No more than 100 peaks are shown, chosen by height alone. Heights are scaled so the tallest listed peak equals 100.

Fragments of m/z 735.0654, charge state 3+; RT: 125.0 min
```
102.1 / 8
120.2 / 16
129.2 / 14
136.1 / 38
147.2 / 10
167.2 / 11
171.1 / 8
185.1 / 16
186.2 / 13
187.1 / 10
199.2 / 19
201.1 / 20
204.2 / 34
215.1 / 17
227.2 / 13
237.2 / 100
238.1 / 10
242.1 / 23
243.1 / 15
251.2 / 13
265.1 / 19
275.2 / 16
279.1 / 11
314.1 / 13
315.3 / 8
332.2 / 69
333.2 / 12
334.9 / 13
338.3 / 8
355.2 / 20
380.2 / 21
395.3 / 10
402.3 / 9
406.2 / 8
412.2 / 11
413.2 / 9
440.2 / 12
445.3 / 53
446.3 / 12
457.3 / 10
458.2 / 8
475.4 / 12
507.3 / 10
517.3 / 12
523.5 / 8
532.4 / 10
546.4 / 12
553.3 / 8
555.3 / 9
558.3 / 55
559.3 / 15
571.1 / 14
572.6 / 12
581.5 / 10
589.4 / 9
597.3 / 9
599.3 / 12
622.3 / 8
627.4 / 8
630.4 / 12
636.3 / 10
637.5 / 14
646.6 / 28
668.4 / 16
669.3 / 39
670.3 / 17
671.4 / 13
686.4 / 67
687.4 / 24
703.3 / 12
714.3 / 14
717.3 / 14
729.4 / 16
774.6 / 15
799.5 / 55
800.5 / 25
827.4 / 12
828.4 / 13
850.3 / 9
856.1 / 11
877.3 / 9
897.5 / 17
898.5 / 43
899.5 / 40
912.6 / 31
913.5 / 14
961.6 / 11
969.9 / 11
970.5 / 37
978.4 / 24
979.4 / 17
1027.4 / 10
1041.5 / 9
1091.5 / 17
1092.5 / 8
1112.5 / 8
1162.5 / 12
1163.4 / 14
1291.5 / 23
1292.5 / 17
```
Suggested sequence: TYDIYH(+57.02)GALAELIQLLGAGK (70%); alternatively another sequence or form (30%)
Neutral mass: 2202.174 Da
Fragment assignments: 237.2 (a2), 332.2 (y4), 686.4 (y7), 558.3 (y6), 799.5 (y8), 445.3 (y5), 136.1 (immonium Y), 970.5 (y18++), 204.2 (y2), 912.6 (y9), 646.6 (b11++), 800.5 (y8 iso1), 978.4 (b8), 687.4 (y7 iso1), 1291.5 (b11), 380.2 (b3), 265.1 (b2), 1292.5 (b11 iso1), 979.4 (b8 iso1), 1091.5 (b9), 275.2 (y3), 729.4 (precursor-H2O+++), 668.4 (y7-H2O or y14-H2O++), 559.3 (y6 iso1), 774.6 (y15++), 913.5 (y9 iso1), 637.5 (b11-H2O++), 314.1 (y4-H2O), 1162.5 (b10), 703.3 (b12++), 546.4 (b9++), 446.3 (y5 iso1), 856.1 (y16++), 147.2 (y1), 1041.5 (y10), 850.3 (b6), 1092.5 (b9 iso1)

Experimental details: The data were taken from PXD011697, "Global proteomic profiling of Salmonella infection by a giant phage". The biological material was derived from Salmonella phage SPN3US. Experimental condition: material: cells; medium: M9CA medium with glucose. Digested with trypsin. Source instrument: Orbitrap Fusion Lumos. Fragment masses are of low resolution, good to about 0.5 m/z.